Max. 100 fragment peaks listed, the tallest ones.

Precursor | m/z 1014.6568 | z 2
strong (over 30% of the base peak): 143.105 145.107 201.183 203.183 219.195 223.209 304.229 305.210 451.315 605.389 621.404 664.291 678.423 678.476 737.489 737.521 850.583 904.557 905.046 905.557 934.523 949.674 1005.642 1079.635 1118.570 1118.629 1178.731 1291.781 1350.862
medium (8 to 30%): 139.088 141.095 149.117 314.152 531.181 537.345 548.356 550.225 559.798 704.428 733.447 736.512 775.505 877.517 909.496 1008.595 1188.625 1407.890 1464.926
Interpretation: [iTRAQ8plex]-K[iTRAQ8plex]IVAGSSVGGLK[iTRAQ8plex] (near certain, 99%)
Molecular formula: C70[13C]21H162N23[15N]3O24
Explained intensity: 24%
Bond coverage: 8 of 11
Precursor neutral mass: 2027.299 Da
Stretches of unproven order: G5-V8
Ions assigned: y1+ (451.315), b1+ (737.521), b3+ (949.674), b2+ (850.583), precursor-H2O++ (1005.642), y11+ (1291.781), y9+ (1079.635), b8+ (1350.862), b10+ (1464.926), y8+ (1008.595), b9+ (1407.890)

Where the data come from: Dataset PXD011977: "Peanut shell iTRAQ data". The biological source of the sample is Arachis hypogaea. The sample: run type: fraction series; material: shell; extract: high-pH reversed-phase peptide fraction; itraq channels: mixed treatment conditions. Cleaved with trypsin. The instrument in this experiment was TripleTOF 5600.